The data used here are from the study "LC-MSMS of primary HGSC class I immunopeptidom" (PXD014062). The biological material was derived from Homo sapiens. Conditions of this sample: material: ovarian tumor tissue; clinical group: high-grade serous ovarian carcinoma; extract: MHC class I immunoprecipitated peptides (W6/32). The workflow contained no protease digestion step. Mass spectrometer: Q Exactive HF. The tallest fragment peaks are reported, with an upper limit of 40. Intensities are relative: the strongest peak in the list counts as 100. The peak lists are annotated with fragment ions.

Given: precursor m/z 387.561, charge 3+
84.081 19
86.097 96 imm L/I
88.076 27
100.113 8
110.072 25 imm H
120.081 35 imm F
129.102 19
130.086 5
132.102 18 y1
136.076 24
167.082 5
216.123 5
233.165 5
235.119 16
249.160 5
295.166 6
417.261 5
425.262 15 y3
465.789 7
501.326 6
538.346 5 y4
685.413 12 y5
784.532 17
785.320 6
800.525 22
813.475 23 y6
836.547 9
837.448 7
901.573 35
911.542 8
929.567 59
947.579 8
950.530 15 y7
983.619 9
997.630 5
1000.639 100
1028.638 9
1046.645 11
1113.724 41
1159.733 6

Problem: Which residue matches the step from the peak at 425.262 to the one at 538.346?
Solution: The gap equals 113.084 and corresponds to leucine or isoleucine (L/I), which has a residue mass of 113.084.

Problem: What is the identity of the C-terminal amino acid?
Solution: L/I = leucine or isoleucine.

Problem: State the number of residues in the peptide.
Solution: Number of residues: 9.

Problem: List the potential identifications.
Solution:
* IPHQFIHRI 99%
Probably co-isolated: FLRVRKEVL [z=3] - b3 417.261, b6 800.525, b7 929.567, b8 1028.638